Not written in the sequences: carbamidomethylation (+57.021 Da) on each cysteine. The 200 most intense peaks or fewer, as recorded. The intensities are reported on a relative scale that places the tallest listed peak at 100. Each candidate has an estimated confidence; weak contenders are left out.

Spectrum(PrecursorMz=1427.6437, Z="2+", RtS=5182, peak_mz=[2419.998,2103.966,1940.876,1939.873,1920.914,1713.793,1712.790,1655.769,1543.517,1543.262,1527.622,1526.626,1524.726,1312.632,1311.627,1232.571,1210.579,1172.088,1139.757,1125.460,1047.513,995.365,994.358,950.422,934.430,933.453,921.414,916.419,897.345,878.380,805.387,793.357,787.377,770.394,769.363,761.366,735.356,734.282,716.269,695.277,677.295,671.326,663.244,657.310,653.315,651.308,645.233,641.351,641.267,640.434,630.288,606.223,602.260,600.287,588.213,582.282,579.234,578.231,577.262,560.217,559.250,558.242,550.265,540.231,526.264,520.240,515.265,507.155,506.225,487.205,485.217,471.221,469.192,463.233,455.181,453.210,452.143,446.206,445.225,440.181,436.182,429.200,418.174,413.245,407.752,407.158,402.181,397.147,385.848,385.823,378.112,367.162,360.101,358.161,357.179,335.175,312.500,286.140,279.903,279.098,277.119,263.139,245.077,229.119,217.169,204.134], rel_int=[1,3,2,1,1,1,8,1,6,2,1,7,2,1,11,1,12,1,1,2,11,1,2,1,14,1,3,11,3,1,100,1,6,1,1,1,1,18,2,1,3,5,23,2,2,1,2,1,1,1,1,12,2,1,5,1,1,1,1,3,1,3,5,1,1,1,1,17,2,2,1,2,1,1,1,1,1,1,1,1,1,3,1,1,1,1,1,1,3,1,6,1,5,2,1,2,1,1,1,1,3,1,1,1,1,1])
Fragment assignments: y2 = 204.134; y3 = 335.175; y4 = 463.233; y5 = 550.265; y6 = 651.308; y8 = 805.387; y9 = 934.430; y10 = 1047.513; y11 = 1210.579; y12 = 1311.627; y14 = 1524.726; y15 = 1655.769; y16 = 1712.790; y19 = 2103.966; y4-H2O = 445.225; y4-NH3 = 446.206; y8-H2O = 787.377; y9-H2O = 916.419; b14-NH3 = 1526.626; int EV = 229.119; int FE = 277.119; int YD = 279.098; int EVG = 286.140; int EVGA = 357.179; int GMNV = 402.181; int GAYD = 407.158; int PGTSQ = 471.221; int PGTSQM = 602.260; y12 iso1 = 1312.632; b14-NH3 iso1 = 1527.622; y16 iso1 = 1713.793
Best candidate: CSFEVGAYDLGMNVTYLEPGTSQMGK - 0.99
Modifications: only the fixed ones; Chemical formula: C123H188N30O42S3; Monoisotopic mass: 2853.2660 Da; Precursor mass error: +2.4 ppm; Intensity explained: 54%; Cleavages seen: 14 of 25; Protein match: Ornithine carbamoyltransferase (argI, A0A0B7GUI7); Protein positions: 62-87; Precursor neutral mass: 2853.273 Da; Residues the ladder does not order: C1-A7, Y8-L10, N13-V14, P19-G20, G25-K26

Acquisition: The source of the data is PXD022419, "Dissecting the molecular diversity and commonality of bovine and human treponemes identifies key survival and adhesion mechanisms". The sample: organism: Treponema phagedenis; material: cell pellet. Cleaved with trypsin. Instrument for these spectra: Q Exactive.